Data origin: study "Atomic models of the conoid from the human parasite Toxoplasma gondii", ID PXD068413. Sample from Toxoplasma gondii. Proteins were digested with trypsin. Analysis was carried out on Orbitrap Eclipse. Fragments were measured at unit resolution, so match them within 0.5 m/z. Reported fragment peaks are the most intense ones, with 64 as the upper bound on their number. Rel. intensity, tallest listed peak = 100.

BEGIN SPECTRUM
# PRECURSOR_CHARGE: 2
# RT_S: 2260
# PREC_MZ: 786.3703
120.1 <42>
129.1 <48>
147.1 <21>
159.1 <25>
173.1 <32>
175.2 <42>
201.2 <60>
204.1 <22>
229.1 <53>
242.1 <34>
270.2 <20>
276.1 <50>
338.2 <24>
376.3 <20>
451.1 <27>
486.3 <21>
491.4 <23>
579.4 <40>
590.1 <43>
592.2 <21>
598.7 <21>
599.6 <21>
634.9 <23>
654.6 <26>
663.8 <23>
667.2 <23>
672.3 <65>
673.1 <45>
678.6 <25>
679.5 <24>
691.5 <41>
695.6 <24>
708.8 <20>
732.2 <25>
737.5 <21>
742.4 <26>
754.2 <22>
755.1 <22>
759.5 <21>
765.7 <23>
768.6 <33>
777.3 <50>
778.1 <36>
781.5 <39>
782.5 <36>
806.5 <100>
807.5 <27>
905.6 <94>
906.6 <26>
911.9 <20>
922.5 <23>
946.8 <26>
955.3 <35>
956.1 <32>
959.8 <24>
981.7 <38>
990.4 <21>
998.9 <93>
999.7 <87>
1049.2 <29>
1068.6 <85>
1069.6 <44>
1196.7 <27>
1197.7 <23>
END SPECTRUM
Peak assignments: y1 at 147.1, y2 at 204.1, y6 at 691.5, y7 at 806.5, y8 at 905.6, y9 at 1068.6, y10 at 1196.7, b2 at 229.1, b3 at 376.3, b5 at 667.2, y1-H2O at 129.1, b4-H2O at 486.3, a2 at 201.2, prec-H2O++ at 777.3, immonium F at 120.1, y7 iso1 at 807.5, y8 iso1 at 906.6, y9 iso1 at 1069.6, y10 iso1 at 1197.7
Proposed sequence: EVFQYVDTDRDGK
Reliability: 99%
Modifications: none
Monoisotopic mass: 1570.7264 Da
Error: -0.2 ppm
Share of listed intensity explained: 37%
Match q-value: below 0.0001
Protein match: Calmodulin (CAM1, A0A125YXA6)
Position in protein: 114-126
Protein's organism: Toxoplasma gondii
Neutral mass: 1570.726 Da
Order taken from the database: E1-V2, T8-D11